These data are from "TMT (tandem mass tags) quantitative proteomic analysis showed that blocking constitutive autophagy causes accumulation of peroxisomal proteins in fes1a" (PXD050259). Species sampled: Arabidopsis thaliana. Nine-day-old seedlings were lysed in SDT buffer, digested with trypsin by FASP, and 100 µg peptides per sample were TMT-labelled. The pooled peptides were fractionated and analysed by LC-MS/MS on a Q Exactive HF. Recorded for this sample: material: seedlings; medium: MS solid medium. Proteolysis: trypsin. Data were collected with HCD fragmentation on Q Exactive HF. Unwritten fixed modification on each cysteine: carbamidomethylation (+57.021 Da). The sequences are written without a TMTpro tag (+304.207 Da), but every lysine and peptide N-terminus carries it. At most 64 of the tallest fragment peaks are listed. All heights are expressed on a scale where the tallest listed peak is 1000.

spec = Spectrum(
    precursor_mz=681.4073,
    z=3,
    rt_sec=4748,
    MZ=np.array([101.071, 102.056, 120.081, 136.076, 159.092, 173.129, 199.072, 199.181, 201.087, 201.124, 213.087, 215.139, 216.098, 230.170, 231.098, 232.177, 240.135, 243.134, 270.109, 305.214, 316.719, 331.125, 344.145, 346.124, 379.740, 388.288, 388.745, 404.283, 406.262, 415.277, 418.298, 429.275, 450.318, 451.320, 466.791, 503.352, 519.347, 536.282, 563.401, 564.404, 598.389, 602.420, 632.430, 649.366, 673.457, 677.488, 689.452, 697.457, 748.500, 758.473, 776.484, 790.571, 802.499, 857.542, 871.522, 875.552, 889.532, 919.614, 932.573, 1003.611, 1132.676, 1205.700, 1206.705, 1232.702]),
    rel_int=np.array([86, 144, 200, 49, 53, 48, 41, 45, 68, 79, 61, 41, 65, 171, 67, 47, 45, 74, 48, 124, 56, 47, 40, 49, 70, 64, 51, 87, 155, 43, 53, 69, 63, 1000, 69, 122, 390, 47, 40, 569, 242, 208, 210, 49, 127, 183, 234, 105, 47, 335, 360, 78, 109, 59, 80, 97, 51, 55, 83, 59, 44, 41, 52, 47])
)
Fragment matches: 451.32 = y1 +K, 598.39 = y2 +F, 697.46 = y3 +V, 404.28 = b1 +V, 503.35 = b2 +V, 602.42 = b3 +V, 673.46 = b4 +A, 802.50 = b5 +E, 889.53 = b6 +S, 871.52 = b6-H2O, 344.15 = internal LDD, 102.06 = immonium E, 120.08 = immonium F, 305.21 = whole tag
Best match: VVVAESLDDIVFK (confident, 99%)
Mods: only the fixed ones; Calculated monoisotopic mass: 2041.1956 Da; Precursor mass error: +2.2 ppm; Explained intensity: 35%; Bonds covered: 9 of 12; Measured neutral mass: 2041.200 Da
Probable co-eluting peptide: TILGSVGAETEDSQIELLLK (4+), giving 519.35 = b2, 564.40 = y2, 632.43 = b3, 677.49 = y3, 689.45 = b4, 776.48 = b5, 790.57 = y4, 875.55 = b6, 919.61 = y5, 932.57 = b7, 1003.61 = b8